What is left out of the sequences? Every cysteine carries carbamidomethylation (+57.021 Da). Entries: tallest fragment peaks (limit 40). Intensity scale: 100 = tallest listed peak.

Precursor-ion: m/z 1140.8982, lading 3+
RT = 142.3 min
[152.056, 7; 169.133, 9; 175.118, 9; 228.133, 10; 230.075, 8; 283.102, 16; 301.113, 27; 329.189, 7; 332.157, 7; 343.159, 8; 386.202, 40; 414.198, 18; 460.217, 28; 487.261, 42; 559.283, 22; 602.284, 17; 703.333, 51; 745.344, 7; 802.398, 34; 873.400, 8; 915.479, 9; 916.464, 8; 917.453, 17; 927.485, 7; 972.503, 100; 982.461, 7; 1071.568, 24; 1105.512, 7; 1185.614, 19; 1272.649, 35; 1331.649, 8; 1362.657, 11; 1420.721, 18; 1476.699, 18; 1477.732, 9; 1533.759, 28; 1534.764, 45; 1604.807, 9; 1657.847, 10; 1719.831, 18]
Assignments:
ion	m/z
y1	175.118
internal QV	228.133
internal DGG	230.075
b4-H2O	283.102
b4	301.113
y3	329.189
internal PYA	332.157
y7-H2O++	343.159
a5	386.202
b5	414.198
internal PYAQ	460.217
y5	487.261
internal PYAQV	559.283
y6	602.284
y7	703.333
b8	745.344
y8	802.398
b9	873.400
y9	915.479
y19++	916.464
y10	972.503
y11	1071.568
y12	1185.614
y13	1272.649
y16	1533.759
y16 M+1	1534.764
y17	1604.807
Top candidate: ADGGIPYAQVMQVMGALNAGGFSNVGLVTDTGGPR (confidence 99%)
Modifications: none
Formula: C147H234N42O48S2
Precursor error: +3.7 ppm
Matched intensity: 81%
Bond coverage: 18 of 34
From protein: Biopolymer transport protein, ExbD/TolR family (SPO3111, Q5LNU2)
Position in protein: 119-153
Residues the ladder does not order: A1-G4, P6-A8, V10-A16, L17-N18, G20-F22, T31-G32, G33-P34

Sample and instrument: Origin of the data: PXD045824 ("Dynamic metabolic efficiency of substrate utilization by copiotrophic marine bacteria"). The study's record names Alteromonas macleodii and Ruegeria pomeroyi DSS-3. Recorded for this sample: strain: DSS-3; material: cells; medium: glucose + acetate. Proteolysis: trypsin. Acquisition instrument: Orbitrap Fusion.